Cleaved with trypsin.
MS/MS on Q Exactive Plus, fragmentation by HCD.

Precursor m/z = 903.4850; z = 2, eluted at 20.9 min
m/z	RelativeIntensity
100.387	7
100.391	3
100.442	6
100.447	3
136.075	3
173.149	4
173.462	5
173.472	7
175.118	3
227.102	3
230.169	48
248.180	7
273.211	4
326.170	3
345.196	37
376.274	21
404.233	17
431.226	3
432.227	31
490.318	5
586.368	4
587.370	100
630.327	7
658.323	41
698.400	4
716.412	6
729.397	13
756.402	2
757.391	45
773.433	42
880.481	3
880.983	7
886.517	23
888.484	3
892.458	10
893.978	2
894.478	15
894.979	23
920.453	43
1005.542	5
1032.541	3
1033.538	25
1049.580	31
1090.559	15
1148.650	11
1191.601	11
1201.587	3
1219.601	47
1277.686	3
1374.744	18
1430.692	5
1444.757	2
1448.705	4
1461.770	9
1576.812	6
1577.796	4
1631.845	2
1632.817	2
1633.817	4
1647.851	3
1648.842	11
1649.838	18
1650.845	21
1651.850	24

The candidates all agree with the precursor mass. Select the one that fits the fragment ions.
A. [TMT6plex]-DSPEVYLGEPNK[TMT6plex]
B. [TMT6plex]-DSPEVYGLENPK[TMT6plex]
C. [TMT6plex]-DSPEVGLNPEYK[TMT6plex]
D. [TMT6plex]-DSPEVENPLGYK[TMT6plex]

It is A, [TMT6plex]-DSPEVYLGEPNK[TMT6plex]. Per candidate, the matched b and y ions number 20 for A, 17 for B, 11 for C and 11 for D.

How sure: 0.99
Matched peaks:
mz,ion
136.075,imm(Y)
227.102,internal-PE
230.169,whole tag
326.170,internal-PEV
345.196,b1
376.274,y1
404.233,a2
432.227,b2
490.318,y2
587.370,y3
630.327,a4
658.323,b4
698.400,y4-H2O
716.412,y4
729.397,a5
756.402,y5-NH3
757.391,b5
773.433,y5
886.517,y6
892.458,a6
894.478,parent-H2O^2+
894.979,parent-NH3^2+
920.453,b6
1005.542,a7
1033.538,b7
1049.580,y7
1090.559,b8
1148.650,y8
1191.601,a9
1201.587,b9-H2O
1219.601,b9
1277.686,y9
1374.744,y10
1430.692,b11
1444.757,y11-NH3
1461.770,y11